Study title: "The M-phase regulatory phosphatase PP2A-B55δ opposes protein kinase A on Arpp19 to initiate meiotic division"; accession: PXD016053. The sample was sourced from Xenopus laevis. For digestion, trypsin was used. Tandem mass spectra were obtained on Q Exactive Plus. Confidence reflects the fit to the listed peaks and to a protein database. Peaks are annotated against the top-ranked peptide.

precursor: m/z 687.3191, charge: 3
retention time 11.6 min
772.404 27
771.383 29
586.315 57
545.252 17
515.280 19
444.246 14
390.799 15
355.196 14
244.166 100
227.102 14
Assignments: 227.102 int(EP) | 244.166 y2 | 355.196 y3-H2O | 444.246 y4 | 515.280 y5 | 545.252 b5 | 586.315 y6
Leading candidate: GKTEEPETSGDGTGQAAAEPK [very likely]
Chemical formula: C83H134N24O37; Monoisotopic mass: 2058.9342 Da; Precursor error: +0.6 ppm; Explained intensity: 77%; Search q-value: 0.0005; From protein: NudC domain-containing protein 3 (nudcd3.L, Q6GNZ0); Protein positions: 135-155; Observed mass: 2058.935 Da; Residues whose order the peaks leave open: G1-E5, P6-Q15, A18-E19, P20-K21